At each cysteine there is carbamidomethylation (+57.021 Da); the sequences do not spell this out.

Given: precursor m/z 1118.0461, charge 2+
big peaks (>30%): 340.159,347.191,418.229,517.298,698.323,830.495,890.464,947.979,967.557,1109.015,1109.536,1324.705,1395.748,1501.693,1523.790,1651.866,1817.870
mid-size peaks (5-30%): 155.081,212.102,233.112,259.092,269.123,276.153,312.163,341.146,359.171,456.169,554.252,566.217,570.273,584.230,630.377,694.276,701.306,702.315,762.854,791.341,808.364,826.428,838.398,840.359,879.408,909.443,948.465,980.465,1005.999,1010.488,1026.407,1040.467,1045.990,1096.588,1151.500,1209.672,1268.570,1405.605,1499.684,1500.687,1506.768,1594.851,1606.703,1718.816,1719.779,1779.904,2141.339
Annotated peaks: 276.153 y2 +EK, 347.191 y3 +A, 418.229 y4 +A, 517.298 y5 +V, 630.377 y6 +L, 830.495 y8 +SL, 967.557 y9 +H, 1096.588 y10 +E, 1209.672 y11 +L, 1324.705 y12 +D, 1395.748 y13 +A, 1523.790 y14 +Q, 1594.851 y15 +A, 1651.866 y16 +G, 826.428 y16 2+, 1779.904 y18 +GA, 890.464 y18 2+, 947.979 y19 2+ +D, 155.081 b2 +GP, 341.146 b4 +AD, 456.169 b5 +D, 584.230 b7 +GA, 840.359 b10 +GAQ, 1026.407 b12 +AD, 1405.605 b15 +LEH, 1718.816 b18 +SLL, 1817.870 b19 +V, 909.443 b19 2+, 980.465 b21 2+ +AA, 1506.768 y14-NH3, 566.217 b7-H2O, 694.276 b9-H2O, 1109.536 parent-NH3 2+
Proposed peptide: GPADDGAGAQADLEHSLLVAAEK
Chance of being right: 99%
Chemical formula: C94H151N27O36 | Calculated mass: 2234.0815 Da | Matched intensity: 63% | Bond coverage: 17 of 22 | Species: Homo sapiens | Precursor neutral mass: 2234.078 Da | Order not shown by the fragments: G1-P2, A3-D4, G6-A7, S16-L17, E22-K23

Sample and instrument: Sample from Homo sapiens. Fragmentation was carried out by HCD.